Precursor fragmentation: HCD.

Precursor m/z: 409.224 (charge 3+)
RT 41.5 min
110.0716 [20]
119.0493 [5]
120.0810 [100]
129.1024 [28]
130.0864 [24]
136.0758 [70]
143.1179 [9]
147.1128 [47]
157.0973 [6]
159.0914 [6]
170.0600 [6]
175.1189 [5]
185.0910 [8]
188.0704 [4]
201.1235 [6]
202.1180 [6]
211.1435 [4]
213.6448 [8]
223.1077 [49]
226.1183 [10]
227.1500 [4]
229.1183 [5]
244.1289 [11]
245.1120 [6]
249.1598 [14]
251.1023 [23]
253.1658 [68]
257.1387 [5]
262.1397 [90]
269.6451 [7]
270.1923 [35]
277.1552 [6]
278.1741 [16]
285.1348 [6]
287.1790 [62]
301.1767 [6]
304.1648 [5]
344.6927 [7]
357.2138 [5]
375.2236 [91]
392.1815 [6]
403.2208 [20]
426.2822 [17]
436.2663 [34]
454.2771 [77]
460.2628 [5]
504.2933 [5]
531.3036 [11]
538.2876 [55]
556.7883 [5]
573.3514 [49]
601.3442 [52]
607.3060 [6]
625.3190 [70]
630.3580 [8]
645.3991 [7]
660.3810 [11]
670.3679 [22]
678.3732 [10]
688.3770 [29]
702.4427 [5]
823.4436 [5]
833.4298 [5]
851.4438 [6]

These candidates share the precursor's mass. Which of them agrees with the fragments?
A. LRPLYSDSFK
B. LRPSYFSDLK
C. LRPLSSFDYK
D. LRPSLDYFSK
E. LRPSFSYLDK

E.

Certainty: 0.99
Peak assignments: y1 at 147.1128; y2 at 262.1397; y3 at 375.2236; y4 at 538.2876; y4^2 at 269.6451; y5 at 625.3190; y9^2 at 556.7883; b2 at 270.1923; b4 at 454.2771; b5 at 601.3442; b5^2 at 301.1767; b6 at 688.3770; b6^2 at 344.6927; b7 at 851.4438; y1-H2O at 129.1024; y1-NH3 at 130.0864; y2-H2O at 244.1289; y2-NH3 at 245.1120; y3-H2O at 357.2138; y5-H2O at 607.3060; b2-NH3 at 253.1658; b3-H2O^2 at 175.1189; b4-H2O at 436.2663; b6-H2O at 670.3679; b7-H2O at 833.4298; a4 at 426.2822; a5 at 573.3514; a6 at 660.3810; a7 at 823.4436; parent-H2O^3 at 403.2208; int. PS-CO at 157.0973; int. PS at 185.0910; int. LD-CO at 201.1235; int. SY-CO at 223.1077; int. LD at 229.1183; int. YL-CO at 249.1598; int. SY at 251.1023; int. YL at 277.1552; int. YLD at 392.1815; immonium F at 120.0810; immonium Y at 136.0758